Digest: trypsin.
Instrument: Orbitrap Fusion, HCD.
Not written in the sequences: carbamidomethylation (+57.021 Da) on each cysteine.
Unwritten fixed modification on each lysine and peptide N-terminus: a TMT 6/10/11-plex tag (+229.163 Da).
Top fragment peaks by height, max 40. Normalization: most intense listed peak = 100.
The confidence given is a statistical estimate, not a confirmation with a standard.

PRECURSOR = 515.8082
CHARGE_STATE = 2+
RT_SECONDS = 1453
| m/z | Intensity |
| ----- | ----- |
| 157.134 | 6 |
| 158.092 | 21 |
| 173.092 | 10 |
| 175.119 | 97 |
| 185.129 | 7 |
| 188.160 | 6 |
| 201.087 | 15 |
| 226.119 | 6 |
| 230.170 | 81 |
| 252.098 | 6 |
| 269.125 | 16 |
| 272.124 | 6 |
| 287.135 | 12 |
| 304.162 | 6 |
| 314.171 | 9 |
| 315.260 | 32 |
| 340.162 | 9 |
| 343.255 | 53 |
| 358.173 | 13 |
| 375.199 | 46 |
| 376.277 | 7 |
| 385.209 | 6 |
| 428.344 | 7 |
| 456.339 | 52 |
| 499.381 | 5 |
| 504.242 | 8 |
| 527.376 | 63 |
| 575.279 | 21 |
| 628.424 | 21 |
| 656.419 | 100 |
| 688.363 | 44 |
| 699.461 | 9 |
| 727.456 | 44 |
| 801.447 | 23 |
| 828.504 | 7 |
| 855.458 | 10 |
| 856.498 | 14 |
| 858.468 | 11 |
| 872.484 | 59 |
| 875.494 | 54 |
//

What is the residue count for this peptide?
Its length is 7 residues.

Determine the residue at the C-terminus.
Arginine, i.e. R.

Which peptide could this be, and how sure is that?
LLAEAER
Certainty: 0.90
Other candidates: ILAEAER, probability 0.05

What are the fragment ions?
157.134 (int. LA-28), 158.092 (y1-17), 173.092 (int. AE-28), 175.119 (y1), 185.129 (int. LA), 201.087 (int. AE), 230.170 (whole tag), 272.124 (int. AEA), 287.135 (y2-17), 304.162 (y2), 314.171 (int. LAE), 315.260 (a1), 343.255 (b1), 358.173 (y3-17), 375.199 (y3), 385.209 (int. LAEA), 428.344 (a2), 456.339 (b2), 499.381 (a3), 504.242 (y4), 527.376 (b3), 575.279 (y5), 628.424 (a4), 656.419 (b4), 688.363 (y6), 699.461 (a5), 727.456 (b5), 828.504 (a6), 856.498 (b6)

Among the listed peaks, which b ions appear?
b1, b2, b3, b4, b5 and b6.

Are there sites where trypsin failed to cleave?
No.

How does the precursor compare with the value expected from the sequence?
The calculated m/z comes out at 515.8084, for an error of -0.3 ppm.